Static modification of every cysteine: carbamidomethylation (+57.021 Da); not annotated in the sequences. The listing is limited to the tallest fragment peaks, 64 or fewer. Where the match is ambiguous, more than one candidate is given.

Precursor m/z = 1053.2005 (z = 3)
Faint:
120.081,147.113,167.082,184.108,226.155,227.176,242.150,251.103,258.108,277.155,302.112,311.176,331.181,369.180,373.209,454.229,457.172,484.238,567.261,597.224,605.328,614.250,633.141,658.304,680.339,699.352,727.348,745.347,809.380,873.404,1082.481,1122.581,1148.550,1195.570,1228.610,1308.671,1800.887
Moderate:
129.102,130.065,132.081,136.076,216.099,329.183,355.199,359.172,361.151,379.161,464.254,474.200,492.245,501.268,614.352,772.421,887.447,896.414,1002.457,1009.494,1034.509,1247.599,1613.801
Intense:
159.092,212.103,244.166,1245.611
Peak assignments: 147.113 [y1]; 244.166 [y2]; 373.209 [y3]; 501.268 [y4]; 614.352 [y5]; 772.421 [y7]; 887.447 [y8]; 1034.509 [y9]; 1148.550 [y10]; 1245.611 [y11]; 251.103 [b2]; 379.161 [b3]; 492.245 [b4]; 605.328 [b5]; 129.102 [y1-18]; 226.155 [y2-18]; 355.199 [y3-18]; 484.238 [y4-17]; 361.151 [b3-18]; 464.254 [a4]; 184.108 [internal PN-28]; 212.103 [internal PN]; 216.099 [internal SQ]; 227.176 [internal IL]; 242.150 [internal QI]; 258.108 [internal QE]; 302.112 [internal DW]; 329.183 [internal SQI]; 359.172 [internal PNF]; 474.200 [internal PNFD]; 120.081 [F immonium]; 136.076 [Y immonium]; 159.092 [W immonium]
Plausible peptides:
1) YSQILLSELGHGTVDWIPNFDGTLQEPK: high
PTMs: none
Calculated mass: 3156.5768 Da
Error: +0.9 ppm
Matched intensity: 69%
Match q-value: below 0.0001

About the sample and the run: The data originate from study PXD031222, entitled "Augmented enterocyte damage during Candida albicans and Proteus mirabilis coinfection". Species in the dataset: Candida albicans and Proteus mirabilis HI4320. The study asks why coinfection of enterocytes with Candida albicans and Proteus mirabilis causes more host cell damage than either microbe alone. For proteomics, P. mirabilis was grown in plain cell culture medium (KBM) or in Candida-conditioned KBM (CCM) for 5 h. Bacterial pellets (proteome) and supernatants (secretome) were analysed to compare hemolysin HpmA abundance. The sample: strain: HI4320; medium: KBM cell culture medium; treatment: none (unconditioned medium); time: 5 h. Enzyme used for proteolysis: trypsin. MS instrument: Q Exactive HF.